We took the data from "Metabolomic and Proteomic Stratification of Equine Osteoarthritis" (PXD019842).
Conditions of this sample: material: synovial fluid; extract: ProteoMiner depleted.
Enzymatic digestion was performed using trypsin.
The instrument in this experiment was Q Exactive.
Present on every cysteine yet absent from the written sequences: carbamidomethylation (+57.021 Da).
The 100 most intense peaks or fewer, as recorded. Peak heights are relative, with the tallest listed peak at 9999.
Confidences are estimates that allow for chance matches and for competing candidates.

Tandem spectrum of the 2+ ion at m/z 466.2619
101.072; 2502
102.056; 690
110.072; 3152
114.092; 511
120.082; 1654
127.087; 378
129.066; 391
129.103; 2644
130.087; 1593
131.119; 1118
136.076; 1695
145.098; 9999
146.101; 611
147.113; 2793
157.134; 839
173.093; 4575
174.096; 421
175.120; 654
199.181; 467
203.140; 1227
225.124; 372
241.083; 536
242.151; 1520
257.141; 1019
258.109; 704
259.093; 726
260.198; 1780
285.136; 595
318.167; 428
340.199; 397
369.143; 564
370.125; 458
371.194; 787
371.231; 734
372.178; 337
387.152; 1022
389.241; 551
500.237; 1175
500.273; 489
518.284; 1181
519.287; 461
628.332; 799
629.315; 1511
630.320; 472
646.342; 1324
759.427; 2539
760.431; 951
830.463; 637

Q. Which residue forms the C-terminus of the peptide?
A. Lysine, i.e. K.

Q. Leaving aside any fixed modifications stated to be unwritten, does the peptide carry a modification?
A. Modifications to report: none.

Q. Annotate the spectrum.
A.
ion	m/z
y1+ +K	147.113
y2+ +I	260.198
y3+ +E	389.241
y4+ +E	518.284
y5+ +Q	646.342
y6+ +L	759.427
y7+ +A	830.463
b2+ +TA	173.093
y1-H2O+	129.103
y1-NH3+	130.087
y3-H2O+	371.231
y4-H2O+	500.273
y5-H2O+	628.332
y5-NH3+	629.315
a2+	145.098
internal EE-H2O	241.083
internal LQ	242.151
internal QE	258.109
internal EE	259.093
internal QEE-H2O	369.143
internal LQE	371.194
internal EEI	372.178
internal QEE	387.152
internal LQEE	500.237
imm(Q)	101.072
imm(E)	102.056
a2+ 13C	146.101
b2+ 13C	174.096
y4+ 13C	519.287
y5-NH3+ 13C	630.320
y6+ 13C	760.431

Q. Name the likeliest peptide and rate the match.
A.
1. TALQEEIK - 99%

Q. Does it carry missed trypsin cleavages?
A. No, none.

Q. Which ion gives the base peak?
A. m/z 145.098 is a2+: the first 2 residues (TA), charge 1+, minus CO.

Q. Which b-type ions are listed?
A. b2.